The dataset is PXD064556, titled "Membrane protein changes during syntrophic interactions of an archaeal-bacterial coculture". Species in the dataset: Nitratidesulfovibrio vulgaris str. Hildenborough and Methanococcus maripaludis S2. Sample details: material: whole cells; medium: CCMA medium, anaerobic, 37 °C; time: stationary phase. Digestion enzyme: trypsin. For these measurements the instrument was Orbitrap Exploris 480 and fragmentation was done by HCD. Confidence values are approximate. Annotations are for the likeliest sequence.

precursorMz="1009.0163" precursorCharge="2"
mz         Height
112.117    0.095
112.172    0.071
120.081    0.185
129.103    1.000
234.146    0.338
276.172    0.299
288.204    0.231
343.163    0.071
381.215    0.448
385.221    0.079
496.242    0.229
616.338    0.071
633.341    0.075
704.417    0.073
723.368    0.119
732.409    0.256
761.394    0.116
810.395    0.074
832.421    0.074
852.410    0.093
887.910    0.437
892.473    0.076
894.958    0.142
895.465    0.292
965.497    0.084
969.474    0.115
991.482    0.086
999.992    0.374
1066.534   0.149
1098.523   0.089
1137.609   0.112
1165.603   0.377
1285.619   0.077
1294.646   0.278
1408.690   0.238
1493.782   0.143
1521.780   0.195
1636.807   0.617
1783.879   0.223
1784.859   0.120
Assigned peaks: 234.146 y2 +KS | 381.215 y3 +F | 496.242 y4 +D | 723.368 y6 +NI | 852.410 y7 +E | 1285.619 y11 | 894.958 y15²⁺ | 385.221 b3 +IDR | 633.341 b5 +FT | 732.409 b6 +V | 895.465 b7 +Y | 1066.534 b9 +NG | 1165.603 b10 +V | 1294.646 b11 +E | 1408.690 b12 +N | 1521.780 b13 +I | 761.394 b13²⁺ | 1636.807 b14 +D | 1783.879 b15 +F | 810.395 b14-NH3²⁺ | 704.417 a6 | 1137.609 a10 | 1493.782 a13 | 999.992 precursor-H2O²⁺ | 276.172 FK internal | 343.163 VEN internal | 120.081 imm F
Proposed peptides:
* IDRFTVYNGVENIDFKS | 0.99
Mods: none; Chemical formula: C91H137N23O29; Theoretical neutral mass: 2015.9953 Da; Matched intensity: 69%; Backbone bonds with an ion: 12 of 16; Protein match: TonB-dependent receptor protein:Formate dehydrogenase, subunit FdhD (MMP1233, Q6LXW3); Observed mass: 2016.018 Da; Order taken from the database: I1-D2, F4-T5, N8-G9, K16-S17